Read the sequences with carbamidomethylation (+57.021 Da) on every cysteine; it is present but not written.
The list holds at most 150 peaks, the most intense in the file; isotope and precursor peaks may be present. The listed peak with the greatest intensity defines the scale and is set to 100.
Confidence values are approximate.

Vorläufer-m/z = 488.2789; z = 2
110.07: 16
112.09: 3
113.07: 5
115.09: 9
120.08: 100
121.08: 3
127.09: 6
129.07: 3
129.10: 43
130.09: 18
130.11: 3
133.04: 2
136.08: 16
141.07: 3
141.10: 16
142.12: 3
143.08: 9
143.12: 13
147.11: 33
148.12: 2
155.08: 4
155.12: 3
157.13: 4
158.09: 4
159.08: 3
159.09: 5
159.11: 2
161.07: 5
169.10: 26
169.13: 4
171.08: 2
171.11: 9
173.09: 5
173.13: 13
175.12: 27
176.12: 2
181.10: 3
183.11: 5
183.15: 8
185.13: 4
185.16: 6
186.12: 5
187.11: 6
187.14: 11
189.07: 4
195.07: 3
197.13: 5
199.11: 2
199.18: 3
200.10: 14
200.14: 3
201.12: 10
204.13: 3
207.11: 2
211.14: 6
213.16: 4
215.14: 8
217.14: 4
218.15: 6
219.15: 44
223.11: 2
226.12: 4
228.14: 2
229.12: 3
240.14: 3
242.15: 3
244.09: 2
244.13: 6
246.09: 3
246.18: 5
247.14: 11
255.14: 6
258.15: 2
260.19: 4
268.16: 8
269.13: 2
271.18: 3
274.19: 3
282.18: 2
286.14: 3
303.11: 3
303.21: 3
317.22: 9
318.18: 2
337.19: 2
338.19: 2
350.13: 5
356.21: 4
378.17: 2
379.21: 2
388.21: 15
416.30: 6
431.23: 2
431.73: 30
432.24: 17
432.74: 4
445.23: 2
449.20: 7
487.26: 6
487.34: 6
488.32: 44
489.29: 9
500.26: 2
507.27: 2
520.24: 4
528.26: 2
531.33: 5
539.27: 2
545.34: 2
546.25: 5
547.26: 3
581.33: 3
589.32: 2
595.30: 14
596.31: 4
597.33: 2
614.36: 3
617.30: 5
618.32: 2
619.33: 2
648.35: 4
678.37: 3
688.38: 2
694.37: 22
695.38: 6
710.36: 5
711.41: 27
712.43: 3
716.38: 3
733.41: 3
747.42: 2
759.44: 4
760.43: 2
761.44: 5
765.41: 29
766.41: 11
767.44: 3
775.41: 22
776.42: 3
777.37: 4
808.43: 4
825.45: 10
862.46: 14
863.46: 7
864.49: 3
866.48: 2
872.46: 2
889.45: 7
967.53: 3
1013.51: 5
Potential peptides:
- IPAVYDAVK (prob. 0.99)
Theoretical neutral mass: 974.5437 Da; Matched intensity: 28%; Cleavages seen: 7 of 8; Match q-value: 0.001; Measured neutral mass: 974.543 Da; Order taken from the database: Y5-D6
Ions assigned: 129.10 (y1-H2O); 147.11 (y1); 431.73 (y8++); 765.41 (y7); 694.37 (y6); 130.09 (y1-NH3); 432.24 (y8++ isotope); 136.08 (Y immonium); 595.30 (y5); 862.46 (y8); 766.41 (y7 isotope); 317.22 (y3); 183.15 (a2); 268.16 (PAV internal); 449.20 (AVYD internal); 211.14 (b2); 695.38 (y6 isotope); 246.18 (y2); 350.13 (YDA internal); 546.25 (PAVYD internal); 596.31 (y5 isotope); 432.74 (y8++ 2nd isotope); 547.26 (PAVYD internal isotope); 130.11 (y1-H2O isotope); 148.12 (y1 isotope)
Probable second peptide in the scan: FVAAGMNPM[Oxidation]DLKR (3+, m/z 489.25): 175.12 (y1); 247.14 (b2); 303.21 (y2); 416.30 (y3); 531.33 (y4); 775.41 (y6); 889.45 (y7)

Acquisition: Experimental condition: organism: human gut metagenome; material: feces (ex vivo cultured gut microbiota). Proteins were proteolysed with trypsin. The instrument was Orbitrap Exploris 480, and the fragmentation method was HCD.